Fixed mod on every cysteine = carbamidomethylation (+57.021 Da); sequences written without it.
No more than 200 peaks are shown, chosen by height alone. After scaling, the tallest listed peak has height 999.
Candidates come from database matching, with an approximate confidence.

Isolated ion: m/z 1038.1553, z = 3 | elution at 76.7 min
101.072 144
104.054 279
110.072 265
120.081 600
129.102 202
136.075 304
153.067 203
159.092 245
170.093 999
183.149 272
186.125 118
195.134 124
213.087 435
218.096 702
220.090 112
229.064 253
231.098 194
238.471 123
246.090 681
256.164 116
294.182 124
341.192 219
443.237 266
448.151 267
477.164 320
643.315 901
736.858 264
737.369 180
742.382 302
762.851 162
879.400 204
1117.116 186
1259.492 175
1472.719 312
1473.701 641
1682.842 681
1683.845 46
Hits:
1) NMSDVFFTEMDIPLPDYNLQVGSGTHGK, 0.90
Mods: none
Formula: C137H206N34O45S2
Calculated mass: 3111.4318 Da
Share of listed intensity explained: 64%
Measured neutral mass: 3111.444 Da
Assigned peaks: 101.072 (imm(Q)), 104.054 (imm(M)), 110.072 (imm(H)), 120.081 (imm(F)), 129.102 (y1-H2O), 136.075 (imm(Y)), 186.125 (y2-H2O), 213.087 (int(PD)), 218.096 (a2), 229.064 (b2-NH3), 231.098 (int(TE)), 246.090 (b2), 341.192 (y3), 448.151 (b4), 477.164 (int(TEMD)), 643.315 (y7), 736.858 (y14²⁺), 742.382 (y8), 1472.719 (y14), 1682.842 (y16), 1683.845 (y16 iso1)

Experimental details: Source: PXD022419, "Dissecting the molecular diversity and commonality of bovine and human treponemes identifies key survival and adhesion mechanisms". Protein cleavage by trypsin. Recorded on Q Exactive.